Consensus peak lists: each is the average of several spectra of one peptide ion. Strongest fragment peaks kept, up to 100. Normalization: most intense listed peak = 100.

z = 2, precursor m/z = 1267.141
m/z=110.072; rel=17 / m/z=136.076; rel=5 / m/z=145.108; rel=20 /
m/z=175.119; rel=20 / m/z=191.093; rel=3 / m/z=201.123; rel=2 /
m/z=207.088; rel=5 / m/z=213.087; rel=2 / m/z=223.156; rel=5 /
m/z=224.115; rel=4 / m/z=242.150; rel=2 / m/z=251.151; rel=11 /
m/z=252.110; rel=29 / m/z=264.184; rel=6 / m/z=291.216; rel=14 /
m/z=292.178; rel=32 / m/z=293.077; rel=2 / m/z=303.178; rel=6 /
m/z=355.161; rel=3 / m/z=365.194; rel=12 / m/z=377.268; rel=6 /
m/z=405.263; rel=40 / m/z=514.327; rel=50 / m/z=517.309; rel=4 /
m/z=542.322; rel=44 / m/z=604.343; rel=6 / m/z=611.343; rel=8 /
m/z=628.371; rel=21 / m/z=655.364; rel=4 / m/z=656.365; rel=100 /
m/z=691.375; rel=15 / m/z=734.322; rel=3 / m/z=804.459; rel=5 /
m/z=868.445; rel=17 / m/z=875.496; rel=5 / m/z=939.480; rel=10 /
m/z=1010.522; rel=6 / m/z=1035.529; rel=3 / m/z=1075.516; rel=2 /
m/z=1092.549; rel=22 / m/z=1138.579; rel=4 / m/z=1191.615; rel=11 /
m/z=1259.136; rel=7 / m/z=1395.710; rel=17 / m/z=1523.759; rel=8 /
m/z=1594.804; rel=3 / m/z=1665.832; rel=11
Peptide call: (itraq4)-FLHNPDAAQGFVGC(cam)ALSSTIQR
Confidence in the match: firm
Intensity explained: 92% | Cleavages seen: 18 of 21 | Stretches of unproven order: P5-D6, G10-F11, T19-I20
Fragment matches: 110.072 = imm(H), 145.108 = cleaved tag, 175.119 = y1, 201.123 = int LS, 213.087 = int PD, 223.156 = int LH-CO, 224.115 = int HN-CO, 242.150 = int IQ, 251.151 = int LH, 252.110 = int HN, 264.184 = a1, 292.178 = b1, 303.178 = y2, 355.161 = int PDAA, 365.194 = int LHN, 377.268 = a2, 405.263 = b2, 514.327 = a3, 517.309 = y4, 542.322 = b3, 604.343 = y5, 628.371 = a4, 656.365 = b4, 691.375 = y6, 804.459 = y7, 868.445 = b6, 875.496 = y8, 939.480 = b7, 1010.522 = b8, 1035.529 = y9, 1075.516 = y10-NH3, 1092.549 = y10, 1138.579 = b9, 1191.615 = y11, 1395.710 = y13, 1523.759 = y14, 1594.804 = y15, 1665.832 = y16

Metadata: The sample is from Plasmodium falciparum. Fragment ions were generated by HCD.